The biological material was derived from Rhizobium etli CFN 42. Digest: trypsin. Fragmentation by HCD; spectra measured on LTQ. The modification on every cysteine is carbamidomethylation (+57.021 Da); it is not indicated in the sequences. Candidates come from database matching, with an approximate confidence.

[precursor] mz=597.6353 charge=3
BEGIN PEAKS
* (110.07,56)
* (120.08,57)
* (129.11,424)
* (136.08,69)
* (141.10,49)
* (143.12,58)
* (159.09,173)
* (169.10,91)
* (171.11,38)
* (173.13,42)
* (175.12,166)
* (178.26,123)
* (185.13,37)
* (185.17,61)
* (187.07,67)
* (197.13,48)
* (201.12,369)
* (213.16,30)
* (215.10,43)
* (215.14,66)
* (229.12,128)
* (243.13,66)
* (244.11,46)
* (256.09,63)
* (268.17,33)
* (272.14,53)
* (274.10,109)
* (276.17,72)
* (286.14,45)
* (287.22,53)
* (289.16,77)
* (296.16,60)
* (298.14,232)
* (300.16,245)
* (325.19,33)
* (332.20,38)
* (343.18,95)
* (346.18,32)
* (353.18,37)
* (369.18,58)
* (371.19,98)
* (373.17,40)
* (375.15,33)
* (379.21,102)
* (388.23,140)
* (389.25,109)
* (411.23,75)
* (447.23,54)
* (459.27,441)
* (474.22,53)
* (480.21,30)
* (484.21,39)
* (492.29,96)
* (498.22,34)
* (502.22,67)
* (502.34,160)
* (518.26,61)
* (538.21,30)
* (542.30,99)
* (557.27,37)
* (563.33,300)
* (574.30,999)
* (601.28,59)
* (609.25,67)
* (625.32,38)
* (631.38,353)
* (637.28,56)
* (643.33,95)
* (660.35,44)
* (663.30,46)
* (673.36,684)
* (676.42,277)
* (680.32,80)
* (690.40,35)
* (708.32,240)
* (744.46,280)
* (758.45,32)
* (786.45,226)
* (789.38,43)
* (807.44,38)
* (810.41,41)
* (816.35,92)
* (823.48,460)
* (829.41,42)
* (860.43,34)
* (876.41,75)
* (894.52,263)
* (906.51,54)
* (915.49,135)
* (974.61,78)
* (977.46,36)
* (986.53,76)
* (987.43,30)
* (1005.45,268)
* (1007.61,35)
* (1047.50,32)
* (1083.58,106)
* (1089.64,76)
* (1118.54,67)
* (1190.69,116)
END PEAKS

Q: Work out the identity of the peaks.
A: y1 +R (175.12); y2 +N (289.16); y3 +V (388.23); y4 +A (459.27); y5 +D (574.30); y6 +V (673.36); y7 +I (786.45); y8 +E (915.49); y9 +A (986.53); y10 +P (1083.58); y10 2+ (542.30); b3 +VGW (343.18); b4 +M (474.22); b5 +Y (637.28); b6 +A (708.32); b8 +PA (876.41); b9 +E (1005.45); b10 +I (1118.54); y2-NH3 (272.14); y5-NH3 (557.27); a6 (680.32); a9 (977.46); VDA internal (286.14); PAE internal (298.14); APAE internal (369.18); GWM internal (375.15); PAEI internal (411.23); GWMY internal (538.21); PAEIVD internal (625.32); imm. Y (136.08); imm. W (159.09)

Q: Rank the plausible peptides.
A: VGWMYAPAEIVDAVNR, probability 0.99
Likely co-fragmented peptide: ADLAFIAIGFR (2+, m/z 597.34): b2 (187.07); b3 (300.16); b4 (371.19); y3 (379.21); y4 (492.29); b5 (518.26); y5 (563.33); y6 (676.42); y7 (823.48); y8 (894.52); y9 (1007.61)